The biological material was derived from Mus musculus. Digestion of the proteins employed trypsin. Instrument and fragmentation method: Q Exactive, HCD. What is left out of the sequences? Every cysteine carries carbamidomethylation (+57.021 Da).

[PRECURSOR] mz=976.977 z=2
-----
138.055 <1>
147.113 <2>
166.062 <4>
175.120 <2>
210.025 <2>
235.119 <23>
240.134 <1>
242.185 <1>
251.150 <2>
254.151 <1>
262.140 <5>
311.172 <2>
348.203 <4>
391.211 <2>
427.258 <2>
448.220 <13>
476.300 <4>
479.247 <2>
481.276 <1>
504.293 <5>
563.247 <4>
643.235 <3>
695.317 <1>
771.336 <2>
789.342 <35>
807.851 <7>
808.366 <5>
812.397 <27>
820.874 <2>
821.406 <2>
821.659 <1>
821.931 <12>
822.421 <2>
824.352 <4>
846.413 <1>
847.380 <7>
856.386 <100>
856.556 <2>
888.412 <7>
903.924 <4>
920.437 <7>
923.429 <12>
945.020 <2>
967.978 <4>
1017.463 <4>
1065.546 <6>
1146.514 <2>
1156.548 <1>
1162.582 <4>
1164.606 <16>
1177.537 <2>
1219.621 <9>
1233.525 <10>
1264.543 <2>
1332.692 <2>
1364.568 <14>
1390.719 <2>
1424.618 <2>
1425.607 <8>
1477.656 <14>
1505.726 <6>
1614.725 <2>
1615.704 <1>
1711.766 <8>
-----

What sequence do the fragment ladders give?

Neutral precursor mass: 1951.939 Da, from m/z 976.977 at charge 2+.

y series, C-terminal residue first, counted from water plus a proton (19.018):
y1 147.113: +128.095 = K
y2 262.140: +115.027 = D
y3 448.220: +186.080 = W
y4 563.247: +115.027 = D
y6 789.342: +226.095 = a gap, perhaps E + P
y7 888.412: +99.070 = V
y8 1017.463: +129.051 = E
y10 1233.525: +216.062 = a gap, perhaps D + T, or E + S
y11 1364.568: +131.043 = M
y12 1477.656: +113.088 = L/I
y13 1614.725: +137.069 = H
y14 1711.766: +97.041 = P
Interval from the last y ion to the full peptide (MH+): 241.18 = a gap, perhaps K + L/I

b series, read from the N-terminus, beginning at a proton (1.007):
b2 242.185: +241.178 = a gap, perhaps K + L/I
b4 476.300: +234.115 = a gap, perhaps A + Y, or F + S, or H + P
b ion 1065.546: +589.246 = an open gap
b ion 1164.606: +99.060 = V
b ion 1390.719: +226.113 = a gap, perhaps E + P
b ion 1505.726: +115.007 = D
End of the b ladder to MH+ - H2O: 429.21 = an open gap

Sequence with mass gaps: {241.178}PHLM{216.062}EV{226.113}DWDK. Each L may be isoleucine.

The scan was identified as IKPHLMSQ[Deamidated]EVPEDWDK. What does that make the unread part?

241.178 Da is IK, whose residues add up to 241.179.
216.062 Da is SQ[Deamidated], whose residues add up to 216.075.
226.113 Da is PE, whose residues add up to 226.095.
Calculated mass 1951.935 Da; observed 1951.939 Da.

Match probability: 99%
Annotated peaks: 147.11 y1, 235.12 PH internal, 242.19 b2, 251.15 HL internal, 262.14 y2, 348.20 PHL internal, 448.22 y3, 476.30 b4, 479.25 PHLM internal, 563.25 y4, 643.24 PEDWD internal, 695.32 PHLMSQ[Deamidated] internal, 771.34 y6-H2O, 789.34 y6, 807.85 y13²⁺, 846.41 b14²⁺, 847.38 y14-H2O²⁺, 856.39 y14²⁺, 888.41 y7, 903.92 b15²⁺, 920.44 y15²⁺, 967.98 parent-H2O²⁺, 1017.46 y8, 1065.55 b9, 1164.61 b10, 1233.53 y10, 1364.57 y11, 1390.72 b12, 1477.66 y12, 1505.73 b13, 1614.73 y13, 1711.77 y14